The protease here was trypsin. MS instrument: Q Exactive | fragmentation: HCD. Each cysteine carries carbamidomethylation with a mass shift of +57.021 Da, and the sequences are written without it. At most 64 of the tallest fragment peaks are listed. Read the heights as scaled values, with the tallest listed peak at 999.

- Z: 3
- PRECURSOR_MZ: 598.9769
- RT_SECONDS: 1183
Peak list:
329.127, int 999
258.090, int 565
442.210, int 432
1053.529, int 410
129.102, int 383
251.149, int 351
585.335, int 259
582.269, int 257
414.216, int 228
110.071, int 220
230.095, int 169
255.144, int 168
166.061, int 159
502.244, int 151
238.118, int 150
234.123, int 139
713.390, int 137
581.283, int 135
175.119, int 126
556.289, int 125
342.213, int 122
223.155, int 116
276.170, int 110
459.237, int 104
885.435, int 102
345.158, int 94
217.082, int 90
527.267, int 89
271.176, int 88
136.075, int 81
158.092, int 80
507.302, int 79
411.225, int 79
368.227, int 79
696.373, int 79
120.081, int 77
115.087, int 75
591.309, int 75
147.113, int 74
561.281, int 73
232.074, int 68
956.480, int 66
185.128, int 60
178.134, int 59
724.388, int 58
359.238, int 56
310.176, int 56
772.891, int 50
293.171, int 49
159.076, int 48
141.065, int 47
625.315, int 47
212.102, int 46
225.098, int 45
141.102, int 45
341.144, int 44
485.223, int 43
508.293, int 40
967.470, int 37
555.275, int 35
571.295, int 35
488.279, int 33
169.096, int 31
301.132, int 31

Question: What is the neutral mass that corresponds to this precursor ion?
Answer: 1793.909 Da, from (m/z − 1.00728) × 3.

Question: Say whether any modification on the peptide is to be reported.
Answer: Nope.

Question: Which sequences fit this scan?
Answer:
1) LHSEFKPAGDQPEAIR | 99%

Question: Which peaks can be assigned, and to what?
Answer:
* 175.119 = y1
* 359.238 = y3
* 488.279 = y4
* 585.335 = y5
* 293.171 = y5++
* 713.390 = y6
* 885.435 = y8
* 956.480 = y9
* 1053.529 = y10
* 527.267 = y10++
* 591.309 = y11++
* 772.891 = y14++
* 561.281 = y15+++
* 251.149 = b2
* 158.092 = y1-NH3
* 271.176 = y2-NH3
* 342.213 = y3-NH3
* 696.373 = y6-NH3
* 724.388 = b6-H2O
* 411.225 = b7-H2O++
* 223.155 = a2
* 341.144 = DQP internal
* 110.071 = immonium H
* 120.081 = immonium F